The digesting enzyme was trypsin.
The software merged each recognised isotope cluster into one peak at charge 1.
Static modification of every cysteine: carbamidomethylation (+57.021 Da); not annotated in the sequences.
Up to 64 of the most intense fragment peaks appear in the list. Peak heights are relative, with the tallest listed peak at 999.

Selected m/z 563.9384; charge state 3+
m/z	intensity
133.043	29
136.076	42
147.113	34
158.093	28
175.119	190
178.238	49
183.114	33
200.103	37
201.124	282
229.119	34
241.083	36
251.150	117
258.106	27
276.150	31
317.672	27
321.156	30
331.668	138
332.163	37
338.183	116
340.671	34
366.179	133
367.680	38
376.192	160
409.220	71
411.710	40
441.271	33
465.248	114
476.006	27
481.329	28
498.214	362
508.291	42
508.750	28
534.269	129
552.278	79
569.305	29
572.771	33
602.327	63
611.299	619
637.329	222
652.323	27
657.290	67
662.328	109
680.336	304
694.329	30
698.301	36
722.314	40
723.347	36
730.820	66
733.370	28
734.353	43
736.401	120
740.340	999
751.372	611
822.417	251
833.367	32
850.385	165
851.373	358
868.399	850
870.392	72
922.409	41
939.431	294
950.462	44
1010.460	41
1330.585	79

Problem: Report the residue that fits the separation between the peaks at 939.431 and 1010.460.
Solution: The two peaks differ by 71.029; this matches alanine (A), residue mass 71.037.

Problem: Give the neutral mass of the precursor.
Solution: 1688.793 Da, which is the difference m/z − 1.00728 multiplied by 3.

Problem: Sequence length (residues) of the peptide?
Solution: 14 residues in total.

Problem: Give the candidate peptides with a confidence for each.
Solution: LHDVSQAAQELCYR
ID confidence: very strong

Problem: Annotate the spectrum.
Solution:
740.340,y5
868.399,y6
611.299,y4
751.372,b7
498.214,y3
851.373,y6-NH3
680.336,b6
939.431,y7
822.417,b8
175.119,y1
850.385,y6-H2O
376.192,b7 2+
331.668,b6-H2O 2+
366.179,b3
534.269,b5-H2O
251.150,b2
338.183,y2
465.248,b4
662.328,b6-H2O
552.278,b5
950.462,b9
734.353,b7-NH3
136.076,Imm-Y
922.409,y7-NH3
1010.460,y8
411.710,b8 2+
367.680,b7-NH3 2+
332.163,b6-NH3 2+
200.103,int QA
340.671,b6 2+
321.156,y2-NH3
133.043,Imm-C(cam)
733.370,b7-H2O
158.093,y1-NH3
258.106,int QE

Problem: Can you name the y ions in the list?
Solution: y1, y2, y3, y4, y5, y6, y7 and y8.

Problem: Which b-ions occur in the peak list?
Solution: b2, b3, b4, b5, b6, b7, b8 and b9.